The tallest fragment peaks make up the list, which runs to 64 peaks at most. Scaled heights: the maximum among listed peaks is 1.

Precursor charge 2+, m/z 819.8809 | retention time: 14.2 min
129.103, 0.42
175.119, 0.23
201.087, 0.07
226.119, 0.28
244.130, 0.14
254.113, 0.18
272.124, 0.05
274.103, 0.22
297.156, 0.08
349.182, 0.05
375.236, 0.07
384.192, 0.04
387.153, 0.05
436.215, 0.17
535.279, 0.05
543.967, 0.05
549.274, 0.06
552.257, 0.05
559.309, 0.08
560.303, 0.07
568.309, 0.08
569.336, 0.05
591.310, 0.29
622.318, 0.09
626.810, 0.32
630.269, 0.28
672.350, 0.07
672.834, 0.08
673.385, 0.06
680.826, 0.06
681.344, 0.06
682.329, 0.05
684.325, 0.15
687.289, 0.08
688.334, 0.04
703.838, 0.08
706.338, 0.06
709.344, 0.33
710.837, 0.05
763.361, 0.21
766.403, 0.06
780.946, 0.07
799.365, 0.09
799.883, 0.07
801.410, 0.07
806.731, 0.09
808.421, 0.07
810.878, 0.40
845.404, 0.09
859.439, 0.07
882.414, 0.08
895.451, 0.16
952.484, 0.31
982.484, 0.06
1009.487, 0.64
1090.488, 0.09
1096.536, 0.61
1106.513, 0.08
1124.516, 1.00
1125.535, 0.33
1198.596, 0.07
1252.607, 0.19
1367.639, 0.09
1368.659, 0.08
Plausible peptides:
1. [+43.0058]-ASADKNGGSVSSVSSSR (fairly confident, 90%)
Modifications: carbamylation on the N-terminus; Calculated monoisotopic mass: 1637.7605 Da; Precursor mass error: -8.1 ppm; Share of listed intensity explained: 33%; Bonds covered: 10 of 16; Source protein: Inactive rhomboid protein 2 (RHBDF2, Q6PJF5); Position in protein: 2-18; Taxon: Homo sapiens; Order not shown by the fragments: A1-N6
Annotated peaks:
1009.487  y11
810.878  prec-H2O^2
709.344  y7
952.484  y10
226.119  internal GSV-H2O
175.119  y1
274.103  internal SAD
436.215  y4
895.451  y9
244.130  internal GSV
622.318  y6
1106.513  y12-NH3
808.421  y8
349.182  y3
710.837  y15-NH3^2
535.279  y5

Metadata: Sample origin: Homo sapiens. Recorded for this sample: run type: fraction series; strain: Hep3B; material: cells; health: hepatocellular carcinoma; method: Q Exactive, data-dependent LC-MS/MS; fraction: fraction 17. Fragment ions were generated by HCD.